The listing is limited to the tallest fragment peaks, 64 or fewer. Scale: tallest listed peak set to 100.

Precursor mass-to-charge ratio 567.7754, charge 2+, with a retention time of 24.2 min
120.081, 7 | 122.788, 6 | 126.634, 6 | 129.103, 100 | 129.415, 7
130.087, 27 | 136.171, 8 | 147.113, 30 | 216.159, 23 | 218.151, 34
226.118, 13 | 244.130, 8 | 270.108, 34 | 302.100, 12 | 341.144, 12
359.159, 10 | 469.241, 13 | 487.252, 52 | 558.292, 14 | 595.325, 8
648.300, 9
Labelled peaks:
129.10,y1-H2O+
487.25,y5+
270.11,int. PGD
218.15,y2+
147.11,y1+
130.09,y1-NH3+
558.29,y6+
226.12,b2-H2O+
469.24,y5-H2O+
341.14,int. APGD
302.10,int. DEG
648.30,b6+
244.13,b2+
120.08,immonium F
Best candidate: KDEGFAPGDAK
Assignment confidence: near certain, 99%
Other possibilities: none in contention
Mods: none; Chemical formula: C49H75N13O18; Error: +0.8 ppm; Matched intensity: 84%; Bonds covered: 5 of 10; Peptide ends: one end was not made by the enzyme; Order taken from the database: K1-D2, E3-F5, P7-D9

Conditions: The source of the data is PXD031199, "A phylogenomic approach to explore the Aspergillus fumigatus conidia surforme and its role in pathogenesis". Experimental condition: material: conidial surface peptides (trypsin shaving); medium: potato dextrose agar. The digestion used trypsin. Instrument for these spectra: Q Exactive HF.